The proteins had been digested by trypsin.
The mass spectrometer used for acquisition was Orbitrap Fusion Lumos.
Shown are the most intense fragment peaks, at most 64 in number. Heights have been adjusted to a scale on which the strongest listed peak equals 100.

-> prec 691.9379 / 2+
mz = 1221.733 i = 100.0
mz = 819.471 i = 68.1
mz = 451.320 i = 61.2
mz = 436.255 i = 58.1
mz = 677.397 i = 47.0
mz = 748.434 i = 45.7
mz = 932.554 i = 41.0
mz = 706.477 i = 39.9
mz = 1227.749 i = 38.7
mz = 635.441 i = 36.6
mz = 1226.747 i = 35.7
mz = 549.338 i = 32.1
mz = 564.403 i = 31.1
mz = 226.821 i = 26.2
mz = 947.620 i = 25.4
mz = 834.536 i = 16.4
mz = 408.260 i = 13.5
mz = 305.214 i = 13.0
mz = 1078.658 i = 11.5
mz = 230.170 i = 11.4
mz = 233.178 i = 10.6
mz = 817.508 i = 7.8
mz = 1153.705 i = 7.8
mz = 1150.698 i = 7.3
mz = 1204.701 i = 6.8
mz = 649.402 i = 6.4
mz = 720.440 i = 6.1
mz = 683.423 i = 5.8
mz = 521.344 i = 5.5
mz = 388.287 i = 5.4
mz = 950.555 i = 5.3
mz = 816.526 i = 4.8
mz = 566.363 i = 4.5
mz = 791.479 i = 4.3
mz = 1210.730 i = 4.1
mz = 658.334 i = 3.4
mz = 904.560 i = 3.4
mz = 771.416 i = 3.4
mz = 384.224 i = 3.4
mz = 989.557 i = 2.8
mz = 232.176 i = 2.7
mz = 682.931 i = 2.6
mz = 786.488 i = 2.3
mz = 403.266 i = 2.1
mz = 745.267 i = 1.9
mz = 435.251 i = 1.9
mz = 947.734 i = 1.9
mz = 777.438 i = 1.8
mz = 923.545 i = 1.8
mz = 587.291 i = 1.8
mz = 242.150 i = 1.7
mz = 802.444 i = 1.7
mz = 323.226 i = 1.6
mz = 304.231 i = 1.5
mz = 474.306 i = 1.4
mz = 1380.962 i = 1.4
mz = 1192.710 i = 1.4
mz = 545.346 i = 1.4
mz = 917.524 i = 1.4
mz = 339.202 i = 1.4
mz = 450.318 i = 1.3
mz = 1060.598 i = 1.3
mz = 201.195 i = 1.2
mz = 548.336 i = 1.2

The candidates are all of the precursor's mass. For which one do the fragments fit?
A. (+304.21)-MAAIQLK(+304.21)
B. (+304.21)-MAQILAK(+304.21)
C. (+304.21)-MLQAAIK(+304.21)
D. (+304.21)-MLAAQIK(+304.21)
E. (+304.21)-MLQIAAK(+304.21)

C, (+304.21)-MLQAAIK(+304.21).

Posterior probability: 0.99
Assigned peaks: 451.320 (y(1)); 564.403 (y(2)); 635.441 (y(3)); 706.477 (y(4)); 834.536 (y(5)); 947.620 (y(6)); 436.255 (b(1)); 549.338 (b(2)); 677.397 (b(3)); 748.434 (b(4)); 819.471 (b(5)); 932.554 (b(6)); 817.508 (y(5)-NH3); 802.444 (b(5)-NH3); 408.260 (a(1)); 521.344 (a(2)); 649.402 (a(3)); 720.440 (a(4)); 791.479 (a(5)); 904.560 (a(6)); 682.931 (precursor-H2O^2); 683.423 (precursor-NH3^2); 242.150 (int(LQ)); 384.224 (int(LQAA)); 305.214 (cleaved tag)